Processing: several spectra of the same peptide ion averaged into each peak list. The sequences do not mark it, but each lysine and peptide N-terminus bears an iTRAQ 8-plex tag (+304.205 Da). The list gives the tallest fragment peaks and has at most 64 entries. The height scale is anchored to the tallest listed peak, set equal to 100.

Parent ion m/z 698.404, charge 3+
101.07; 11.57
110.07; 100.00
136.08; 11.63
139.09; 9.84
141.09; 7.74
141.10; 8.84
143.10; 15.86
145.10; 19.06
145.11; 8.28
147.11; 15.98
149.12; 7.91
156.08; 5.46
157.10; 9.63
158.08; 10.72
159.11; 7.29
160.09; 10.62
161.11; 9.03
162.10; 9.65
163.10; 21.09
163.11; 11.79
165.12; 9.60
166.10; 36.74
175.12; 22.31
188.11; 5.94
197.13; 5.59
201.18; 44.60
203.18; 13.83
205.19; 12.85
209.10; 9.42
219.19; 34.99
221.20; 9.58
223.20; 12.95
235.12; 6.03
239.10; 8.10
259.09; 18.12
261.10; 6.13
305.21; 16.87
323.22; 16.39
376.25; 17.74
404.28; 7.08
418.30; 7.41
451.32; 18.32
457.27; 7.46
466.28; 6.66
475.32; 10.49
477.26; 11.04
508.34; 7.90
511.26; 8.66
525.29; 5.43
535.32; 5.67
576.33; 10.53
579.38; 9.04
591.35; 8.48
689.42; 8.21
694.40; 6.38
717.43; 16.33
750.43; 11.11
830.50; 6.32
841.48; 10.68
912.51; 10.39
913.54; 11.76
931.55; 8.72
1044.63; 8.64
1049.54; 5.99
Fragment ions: 451.32 (y1), 508.34 (y2), 579.38 (y3), 694.40 (y4), 841.48 (y5), 912.51 (y6), 525.29 (y7(2+)), 376.25 (b1), 475.32 (b2), 717.43 (b5), 830.50 (b6), 931.55 (b7), 1044.63 (b8), 591.35 (b9(2+)), 913.54 (b7-H2O), 689.42 (a5), 101.07 (immonium Q), 110.07 (immonium H), 305.21 (tag ion)
Candidates:
* AVGGQITLHAFDAGK (99%)
Modified residues: only the fixed ones | Elemental formula: C80[13C]14H153N25[15N]2O26 | Calculated mass: 2092.1890 Da | Share of listed intensity explained: 35% | Backbone bonds with an ion: 12 of 14 | Species: Escherichia coli | Order not fixed by the main ion series: G3-Q5

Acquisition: The sample derives from Escherichia coli. How were the ions fragmented? By HCD.